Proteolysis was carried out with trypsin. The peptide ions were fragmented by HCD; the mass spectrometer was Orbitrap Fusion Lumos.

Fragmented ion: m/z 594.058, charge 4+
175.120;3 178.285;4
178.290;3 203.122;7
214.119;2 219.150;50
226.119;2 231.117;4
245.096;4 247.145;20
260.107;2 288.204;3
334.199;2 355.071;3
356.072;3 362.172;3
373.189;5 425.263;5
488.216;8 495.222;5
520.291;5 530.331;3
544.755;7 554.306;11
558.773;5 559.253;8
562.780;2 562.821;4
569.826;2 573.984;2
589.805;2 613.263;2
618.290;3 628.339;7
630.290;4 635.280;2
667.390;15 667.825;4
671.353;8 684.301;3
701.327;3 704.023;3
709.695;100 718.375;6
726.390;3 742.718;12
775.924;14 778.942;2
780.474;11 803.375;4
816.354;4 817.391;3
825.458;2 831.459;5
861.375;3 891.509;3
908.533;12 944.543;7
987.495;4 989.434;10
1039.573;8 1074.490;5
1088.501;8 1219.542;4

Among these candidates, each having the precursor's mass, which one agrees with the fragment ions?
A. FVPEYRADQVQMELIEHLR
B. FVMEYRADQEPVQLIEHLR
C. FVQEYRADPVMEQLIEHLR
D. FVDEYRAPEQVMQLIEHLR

D
Match counts for b and y ions: 10 for A, 12 for B, 11 for C and 20 for D.

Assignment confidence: 99%
Interpreted peaks: 175.120 is y1, 203.122 is int VM-CO, 219.150 is a2, 231.117 is int VM, 247.145 is b2, 260.107 is int MQ, 288.204 is y2, 334.199 is y5^2+, 362.172 is b3, 373.189 is int MQL, 425.263 is y3, 488.216 is int EQVM, 520.291 is y8^2+, 554.306 is y4, 569.826 is y9^2+, 573.984 is y14^3+, 589.805 is p-NH3^4+, 618.290 is b10^2+, 628.339 is y15^3+, 667.390 is y5, 667.825 is b11^2+, 671.353 is y16^3+, 709.695 is y17^3+, 742.718 is y18^3+, 780.474 is y6, 891.509 is y7-NH3, 908.533 is y7, 1039.573 is y8